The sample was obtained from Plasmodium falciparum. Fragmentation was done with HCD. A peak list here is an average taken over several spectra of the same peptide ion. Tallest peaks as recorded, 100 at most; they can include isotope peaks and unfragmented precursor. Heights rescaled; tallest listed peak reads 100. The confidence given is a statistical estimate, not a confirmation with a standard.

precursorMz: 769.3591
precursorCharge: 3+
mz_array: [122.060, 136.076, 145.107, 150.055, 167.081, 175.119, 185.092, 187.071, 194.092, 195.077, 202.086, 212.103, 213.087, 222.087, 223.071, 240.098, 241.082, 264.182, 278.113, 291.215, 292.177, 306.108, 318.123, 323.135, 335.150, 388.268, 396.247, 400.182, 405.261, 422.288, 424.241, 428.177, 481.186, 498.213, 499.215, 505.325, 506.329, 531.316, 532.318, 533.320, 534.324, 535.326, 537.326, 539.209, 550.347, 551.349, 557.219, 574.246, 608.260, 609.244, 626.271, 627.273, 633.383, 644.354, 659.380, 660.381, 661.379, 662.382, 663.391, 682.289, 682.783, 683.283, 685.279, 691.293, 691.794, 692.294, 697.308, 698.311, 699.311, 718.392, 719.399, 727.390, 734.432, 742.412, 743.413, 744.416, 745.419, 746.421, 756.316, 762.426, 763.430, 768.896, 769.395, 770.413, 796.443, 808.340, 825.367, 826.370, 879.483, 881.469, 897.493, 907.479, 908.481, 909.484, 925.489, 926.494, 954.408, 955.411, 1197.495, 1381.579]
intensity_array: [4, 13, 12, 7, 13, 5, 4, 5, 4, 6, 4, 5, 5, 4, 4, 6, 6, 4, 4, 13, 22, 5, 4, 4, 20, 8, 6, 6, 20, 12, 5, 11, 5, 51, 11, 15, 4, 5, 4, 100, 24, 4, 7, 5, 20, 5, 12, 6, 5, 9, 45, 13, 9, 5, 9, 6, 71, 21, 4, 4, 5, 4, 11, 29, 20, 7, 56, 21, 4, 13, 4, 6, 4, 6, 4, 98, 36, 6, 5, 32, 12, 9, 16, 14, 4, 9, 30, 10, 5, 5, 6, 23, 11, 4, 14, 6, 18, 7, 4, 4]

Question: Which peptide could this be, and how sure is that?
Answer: {"(+144.10)-FIQQTYPSGGEEQAQYC(+57.02)R": "99%"}

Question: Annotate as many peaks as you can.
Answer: 175.119 [y_1], 335.150 [y_2], 498.213 [y_3], 626.271 [y_4], 697.308 [y_5], 825.367 [y_6], 954.408 [y_7], 1197.495 [y_10], 1381.579 [y_12], 691.293 [y_12++], 292.177 [b_1], 405.261 [b_2], 533.320 [b_3], 661.379 [b_4], 762.426 [b_5], 925.489 [b_6], 318.123 [y_2-NH3], 481.186 [y_3-NH3], 608.260 [y_4-H2O], 609.244 [y_4-NH3], 808.340 [y_6-NH3], 682.289 [y_12-H2O++], 682.783 [y_12-NH3++], 644.354 [b_4-NH3], 744.416 [b_5-H2O], 907.479 [b_6-H2O], 264.182 [a_1], 505.325 [a_3], 633.383 [a_4], 734.432 [a_5], 897.493 [a_6], 167.081 [int(PS-H2O)], 185.092 [int(PS)], 187.071 [int(GE)], 202.086 [int(SGG)], 428.177 [int(PSGGE)], 557.219 [int(PSGGEE)], 136.076 [Imm-Y], 145.107 [tag ion], 499.215 [y_3 13C], 506.329 [a_3 13C], 534.324 [b_3 13C], 535.326 [b_3 13C2], 627.273 [y_4 13C], 662.382 [b_4 13C], 663.391 [b_4 13C2], 683.283 [y_12-NH3++ 13C], 691.794 [y_12++ 13C], 692.294 [y_12++ 13C2], 698.311 [y_5 13C], 699.311 [y_5 13C2], 745.419 [b_5-H2O 13C], 746.421 [b_5-H2O 13C2], 763.430 [b_5 13C], 826.370 [y_6 13C], 908.481 [b_6-H2O 13C], 909.484 [b_6-H2O 13C2], 926.494 [b_6 13C], 955.411 [y_7 13C]

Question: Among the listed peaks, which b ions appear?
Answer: b1, b2, b3, b4, b5 and b6.